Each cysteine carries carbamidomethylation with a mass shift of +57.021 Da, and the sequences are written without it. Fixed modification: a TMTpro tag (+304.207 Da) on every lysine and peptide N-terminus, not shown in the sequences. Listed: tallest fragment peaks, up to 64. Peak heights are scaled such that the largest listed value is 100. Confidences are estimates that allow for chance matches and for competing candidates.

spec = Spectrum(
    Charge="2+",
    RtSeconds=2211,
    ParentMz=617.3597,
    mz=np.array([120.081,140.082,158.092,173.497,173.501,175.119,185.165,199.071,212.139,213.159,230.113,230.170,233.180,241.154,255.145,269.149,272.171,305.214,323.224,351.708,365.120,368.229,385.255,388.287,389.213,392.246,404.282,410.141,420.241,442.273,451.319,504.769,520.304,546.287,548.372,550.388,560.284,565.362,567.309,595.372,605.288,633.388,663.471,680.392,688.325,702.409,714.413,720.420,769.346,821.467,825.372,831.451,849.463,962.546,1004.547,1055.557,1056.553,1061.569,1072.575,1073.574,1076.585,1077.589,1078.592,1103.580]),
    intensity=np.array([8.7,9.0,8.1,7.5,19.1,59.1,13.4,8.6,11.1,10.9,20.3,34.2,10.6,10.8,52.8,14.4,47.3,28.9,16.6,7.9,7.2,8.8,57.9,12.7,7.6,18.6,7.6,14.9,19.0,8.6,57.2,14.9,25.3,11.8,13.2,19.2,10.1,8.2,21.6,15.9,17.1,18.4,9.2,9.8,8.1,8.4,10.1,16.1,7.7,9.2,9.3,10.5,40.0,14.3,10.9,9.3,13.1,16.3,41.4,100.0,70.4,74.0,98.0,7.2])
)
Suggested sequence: NTISEIPR
Estimated confidence: 99%
Modified residues: only the fixed ones
Calculated monoisotopic mass: 1232.7049 Da
Error: -0.1 ppm
Matched intensity: 30%
Bond coverage: 6 of 7
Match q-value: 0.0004
Protein's organism: Rattus norvegicus
Matched peaks: 175.119 = y1; 272.171 = y2; 385.255 = y3; 714.413 = y6; 520.304 = b2; 633.388 = b3; 720.420 = b4; 849.463 = b5; 962.546 = b6; 158.092 = y1-NH3; 255.145 = y2-NH3; 368.229 = y3-NH3; 702.409 = b4-H2O; 831.451 = b5-H2O; 821.467 = a5; 305.214 = whole tag

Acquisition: Sampled organism(s): Rattus norvegicus. Digest: trypsin. Spectra were acquired by HCD fragmentation; the instrument was Orbitrap Fusion.